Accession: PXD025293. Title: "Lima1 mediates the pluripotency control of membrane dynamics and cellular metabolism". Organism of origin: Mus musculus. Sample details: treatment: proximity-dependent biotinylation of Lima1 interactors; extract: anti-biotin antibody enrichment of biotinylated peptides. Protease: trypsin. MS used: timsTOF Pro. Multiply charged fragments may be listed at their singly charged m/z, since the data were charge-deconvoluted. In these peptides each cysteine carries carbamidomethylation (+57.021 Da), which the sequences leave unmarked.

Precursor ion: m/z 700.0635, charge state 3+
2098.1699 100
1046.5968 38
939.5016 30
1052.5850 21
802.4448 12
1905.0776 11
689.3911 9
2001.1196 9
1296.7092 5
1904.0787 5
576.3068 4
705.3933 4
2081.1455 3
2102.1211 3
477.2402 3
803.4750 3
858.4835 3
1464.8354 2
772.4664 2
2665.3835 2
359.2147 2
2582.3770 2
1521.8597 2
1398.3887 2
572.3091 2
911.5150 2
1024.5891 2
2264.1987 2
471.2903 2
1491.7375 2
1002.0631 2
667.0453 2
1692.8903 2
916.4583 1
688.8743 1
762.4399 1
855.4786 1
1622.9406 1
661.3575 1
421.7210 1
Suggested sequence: PPPPNSVIHLPFIIVNTSR (0.99)
Modifications: none
Precursor mass error: -2.3 ppm
Matched intensity: 85%
Cleavages seen: 10 of 18
Protein match: Transcription factor Dp-1 (Tfdp1, Q08639)
Position in protein: 250-268
Taxon: Mus musculus
Order not fixed by the main ion series: N5-I8, P11-F12, N16-R19
Peak assignments:
477.2402,y4
576.3068,y5
689.3911,y6
1046.5968,y9
855.4786,y15^2
1904.0787,y17
2001.1196,y18
802.4448,b8
939.5016,b9
1052.5850,b10
1296.7092,b12
705.3933,b13^2
1024.5891,a10
2098.1699,precursor
1905.0776,y17 isotope